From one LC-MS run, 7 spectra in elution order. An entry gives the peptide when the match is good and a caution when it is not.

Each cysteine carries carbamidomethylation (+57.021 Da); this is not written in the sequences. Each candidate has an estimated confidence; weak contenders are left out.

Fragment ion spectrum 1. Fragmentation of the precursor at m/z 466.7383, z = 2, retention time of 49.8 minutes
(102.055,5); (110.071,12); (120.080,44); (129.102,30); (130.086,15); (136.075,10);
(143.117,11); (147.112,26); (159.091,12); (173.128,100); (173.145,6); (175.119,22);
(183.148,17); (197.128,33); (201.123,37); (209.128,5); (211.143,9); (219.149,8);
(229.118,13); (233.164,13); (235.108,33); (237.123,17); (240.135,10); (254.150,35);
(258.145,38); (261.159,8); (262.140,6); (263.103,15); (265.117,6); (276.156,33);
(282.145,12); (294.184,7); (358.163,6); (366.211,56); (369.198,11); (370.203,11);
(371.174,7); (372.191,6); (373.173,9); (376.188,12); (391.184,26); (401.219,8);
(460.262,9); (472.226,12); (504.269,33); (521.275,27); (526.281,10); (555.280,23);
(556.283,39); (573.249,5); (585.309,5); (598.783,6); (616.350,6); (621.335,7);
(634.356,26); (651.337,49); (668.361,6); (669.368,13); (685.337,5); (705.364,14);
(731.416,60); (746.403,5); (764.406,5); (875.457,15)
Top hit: GE[Dehydrated]IFLDEK, probability 80%
What each peak is:
ion	m/z
y5	651.337
Imm-F	120.080
y2-H2O	258.145
a3	254.150
y2	276.156
y4	504.269
y1-H2O	129.102
y1	147.112
y3	391.184
y7	875.457
y1-NH3	130.086
b3	282.145
FLD internal	376.188
y3-H2O	373.173
E[Dehydrated]IF internal	372.191
LDE internal	358.163
Imm-E	102.055
y6-H2O	746.403

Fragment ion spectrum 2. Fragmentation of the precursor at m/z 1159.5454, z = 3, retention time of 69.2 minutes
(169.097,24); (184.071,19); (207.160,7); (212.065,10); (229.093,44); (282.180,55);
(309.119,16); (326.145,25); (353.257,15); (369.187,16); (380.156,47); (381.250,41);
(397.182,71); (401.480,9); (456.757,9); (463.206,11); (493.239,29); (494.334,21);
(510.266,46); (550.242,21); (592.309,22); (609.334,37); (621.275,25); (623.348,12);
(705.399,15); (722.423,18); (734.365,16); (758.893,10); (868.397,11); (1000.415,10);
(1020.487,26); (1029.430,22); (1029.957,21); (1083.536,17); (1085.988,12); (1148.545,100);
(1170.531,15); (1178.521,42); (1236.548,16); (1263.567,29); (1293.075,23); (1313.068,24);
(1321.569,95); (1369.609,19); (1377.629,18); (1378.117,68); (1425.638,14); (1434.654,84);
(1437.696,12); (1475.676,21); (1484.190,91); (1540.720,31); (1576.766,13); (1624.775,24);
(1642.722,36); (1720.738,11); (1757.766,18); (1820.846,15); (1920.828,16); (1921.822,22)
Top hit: NNPAIVIIGNN[Deamidated]GQIHYDHQNDGASQALASCQR, probability 95%
Mods: deamidation on N11
Error: -4.1 ppm
Share of listed intensity explained: 87%
Cleavages seen: 22 of 31
What each peak is:
ion	m/z
y11	1148.545
y24²⁺	1321.569
y27²⁺	1484.190
y26²⁺	1434.654
b4	397.182
y25²⁺	1378.117
PAI internal	282.180
b4-NH3	380.156
b5	510.266
b2	229.093
y21²⁺	1178.521
PAIV internal	381.250
b6	609.334
y15	1642.722
y28²⁺	1540.720
y12	1263.567
b5-NH3	493.239
y9	1020.487
b3	326.145
y5	621.275
y24-NH3²⁺	1313.068
PA internal	169.097
y30²⁺	1624.775
y23²⁺	1293.075
b6-NH3	592.309
y17 isotope	1921.822
y18²⁺	1029.430
PAIVI internal	494.334
y4	550.242
y27-NH3²⁺	1475.676
y25-NH3²⁺	1369.609
y16	1757.766
b7	722.423
y13	1377.629
a4	369.187
b3-NH3	309.119
y6	734.365
y17	1920.828
b7-NH3	705.399
y26-H2O²⁺	1425.638
y19²⁺	1085.988
y3	463.206
b2-NH3	212.065

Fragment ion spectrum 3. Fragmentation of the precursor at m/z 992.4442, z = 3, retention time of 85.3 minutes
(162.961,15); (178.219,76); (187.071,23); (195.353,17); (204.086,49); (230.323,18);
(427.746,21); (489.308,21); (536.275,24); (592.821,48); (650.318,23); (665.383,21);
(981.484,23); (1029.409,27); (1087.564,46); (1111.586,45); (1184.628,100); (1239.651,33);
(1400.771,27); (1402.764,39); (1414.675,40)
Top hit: VAAM[Oxidation]REAGTALPDQYQEDASDMKDMSK via the M+1 peak, probability 55%
What each peak is:
ion	m/z
b12	1184.628
b11	1087.564
b13²⁺	650.318

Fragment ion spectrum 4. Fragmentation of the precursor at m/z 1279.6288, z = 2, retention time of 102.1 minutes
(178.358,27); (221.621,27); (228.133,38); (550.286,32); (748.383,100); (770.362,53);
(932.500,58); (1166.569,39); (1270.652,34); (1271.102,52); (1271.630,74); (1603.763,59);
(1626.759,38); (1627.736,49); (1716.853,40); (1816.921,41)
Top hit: VQETGDIVISNAYVDLAPTSGTSAK with a sodium ion in place of a proton (+21.982 Da); the site is not settled, probability 40%
What each peak is:
ion	m/z
y8	748.383
y16	1603.763
y10	932.500
precursor-NH3²⁺	1271.102
y17	1716.853
b2	228.133
b15	1626.759
precursor-H2O²⁺	1270.652
y6	550.286

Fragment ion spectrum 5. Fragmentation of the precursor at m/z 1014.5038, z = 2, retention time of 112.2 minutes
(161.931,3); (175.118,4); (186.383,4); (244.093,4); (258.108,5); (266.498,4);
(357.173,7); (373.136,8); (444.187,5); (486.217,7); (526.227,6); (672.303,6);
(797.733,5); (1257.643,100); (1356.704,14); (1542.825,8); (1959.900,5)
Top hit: LDQEWVPYSTSASLYIR, probability 90%
Mods: none
Error: -3.4 ppm
Share of listed intensity explained: 86%
Cleavages seen: 5 of 16
What each peak is:
ion	m/z
y11	1257.643
y12	1356.704
y13	1542.825
DQE internal	373.136
b4	486.217
b3	357.173
b5	672.303
QEW internal	444.187
QE internal	258.108
DQ internal	244.093
y1	175.118

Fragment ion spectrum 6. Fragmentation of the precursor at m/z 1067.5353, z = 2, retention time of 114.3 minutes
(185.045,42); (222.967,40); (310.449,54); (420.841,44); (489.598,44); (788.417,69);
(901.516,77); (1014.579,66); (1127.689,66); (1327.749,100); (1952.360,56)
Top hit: TCESDTLEALLLTASERPK, probability 90%
Mods: only the fixed ones
Error: -3.0 ppm
Share of listed intensity explained: 57%
Cleavages seen: 5 of 18
What each peak is:
ion	m/z
y12	1327.749
y8	901.516
y7	788.417
y9	1014.579
y10	1127.689

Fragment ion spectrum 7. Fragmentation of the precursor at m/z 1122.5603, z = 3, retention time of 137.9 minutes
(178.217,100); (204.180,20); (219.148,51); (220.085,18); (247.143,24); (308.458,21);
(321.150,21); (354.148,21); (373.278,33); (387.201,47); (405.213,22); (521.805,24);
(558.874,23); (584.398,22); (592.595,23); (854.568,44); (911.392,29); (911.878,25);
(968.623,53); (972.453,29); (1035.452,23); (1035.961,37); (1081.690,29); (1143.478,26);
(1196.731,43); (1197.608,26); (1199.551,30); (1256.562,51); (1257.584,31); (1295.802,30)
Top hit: FVSAIEGMHPN[Deamidated]QEDHETFVDINPLTGIILK, probability 60% or FVSAIEGMHPNQ[Deamidated]EDHETFVDINPLTGIILK, probability 10%
What each peak is for the first candidate:
ion	m/z
y9	968.623
a2	219.148
b22²⁺	1256.562
b4-H2O	387.201
y8	854.568
y11	1196.731
b18²⁺	1035.961
y3	373.278
b21²⁺	1199.551
y12	1295.802
b9	972.453
y10	1081.690
y21²⁺	1197.608
b16²⁺	911.878
b2	247.143
b4	405.213

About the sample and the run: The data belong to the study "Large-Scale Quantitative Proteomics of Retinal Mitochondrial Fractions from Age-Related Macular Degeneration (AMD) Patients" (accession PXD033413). Sample origin: Homo sapiens. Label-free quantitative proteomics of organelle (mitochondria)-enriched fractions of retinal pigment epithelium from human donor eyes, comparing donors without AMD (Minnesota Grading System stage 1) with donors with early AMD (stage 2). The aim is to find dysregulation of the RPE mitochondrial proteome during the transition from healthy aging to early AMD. Sample conditions: material: retinal pigment epithelium, organelle-enriched fraction; clinical group: no AMD (Minnesota Grading System stage 1). Digestion enzyme: trypsin. Data acquired on Orbitrap Fusion Lumos.